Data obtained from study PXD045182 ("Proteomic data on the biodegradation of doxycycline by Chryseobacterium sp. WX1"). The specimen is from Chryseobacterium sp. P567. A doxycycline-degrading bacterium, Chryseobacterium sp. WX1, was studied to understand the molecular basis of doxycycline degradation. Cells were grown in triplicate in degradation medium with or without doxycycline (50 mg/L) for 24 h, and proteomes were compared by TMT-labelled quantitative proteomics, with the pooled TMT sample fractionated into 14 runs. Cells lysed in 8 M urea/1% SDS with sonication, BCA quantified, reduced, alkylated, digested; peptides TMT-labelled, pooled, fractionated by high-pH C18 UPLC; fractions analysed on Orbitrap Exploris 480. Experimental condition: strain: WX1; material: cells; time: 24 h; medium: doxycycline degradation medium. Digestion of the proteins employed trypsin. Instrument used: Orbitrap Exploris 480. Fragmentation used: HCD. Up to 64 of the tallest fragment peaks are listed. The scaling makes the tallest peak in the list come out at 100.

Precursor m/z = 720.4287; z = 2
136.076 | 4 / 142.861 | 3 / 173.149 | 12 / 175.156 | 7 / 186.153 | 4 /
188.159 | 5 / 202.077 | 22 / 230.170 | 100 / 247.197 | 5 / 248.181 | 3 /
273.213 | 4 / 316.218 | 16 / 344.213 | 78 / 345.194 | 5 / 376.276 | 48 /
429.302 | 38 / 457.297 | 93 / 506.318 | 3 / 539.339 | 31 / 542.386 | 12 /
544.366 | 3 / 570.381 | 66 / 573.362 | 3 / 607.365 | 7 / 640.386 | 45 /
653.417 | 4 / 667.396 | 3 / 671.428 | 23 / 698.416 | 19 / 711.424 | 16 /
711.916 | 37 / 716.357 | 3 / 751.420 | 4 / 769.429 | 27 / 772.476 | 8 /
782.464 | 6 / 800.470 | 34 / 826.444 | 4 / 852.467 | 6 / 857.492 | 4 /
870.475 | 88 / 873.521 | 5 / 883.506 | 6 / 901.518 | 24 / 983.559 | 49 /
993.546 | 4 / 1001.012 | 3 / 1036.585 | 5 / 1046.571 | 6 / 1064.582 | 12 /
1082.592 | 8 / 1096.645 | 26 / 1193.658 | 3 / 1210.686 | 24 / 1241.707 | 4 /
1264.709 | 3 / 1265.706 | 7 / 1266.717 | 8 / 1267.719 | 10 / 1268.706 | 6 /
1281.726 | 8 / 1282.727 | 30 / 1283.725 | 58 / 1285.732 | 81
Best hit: [TMT6plex]-NLITETYK[TMT6plex] (0.99)
Molecular formula: C60[13C]8H112N12[15N]2O19; Calculated monoisotopic mass: 1438.8437 Da; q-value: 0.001; Termini: one end was not made by the enzyme; Residues whose order the peaks leave open: none
Annotation:
| m/z | ion |
|---|---|
| 136.076 | immonium Y |
| 230.170 | intact tag |
| 316.218 | a1 |
| 344.213 | b1 |
| 376.276 | y1 |
| 429.302 | a2 |
| 457.297 | b2 |
| 539.339 | y2 |
| 542.386 | a3 |
| 570.381 | b3 |
| 640.386 | y3 |
| 653.417 | b4-18 |
| 671.428 | b4 |
| 711.424 | parent-18^2 |
| 711.916 | parent-17^2 |
| 751.420 | y4-18 |
| 769.429 | y4 |
| 772.476 | a5 |
| 782.464 | b5-18 |
| 800.470 | b5 |
| 852.467 | y5-18 |
| 870.475 | y5 |
| 873.521 | a6 |
| 883.506 | b6-18 |
| 901.518 | b6 |
| 983.559 | y6 |
| 1036.585 | a7 |
| 1046.571 | b7-18 |
| 1064.582 | b7 |
| 1096.645 | y7 |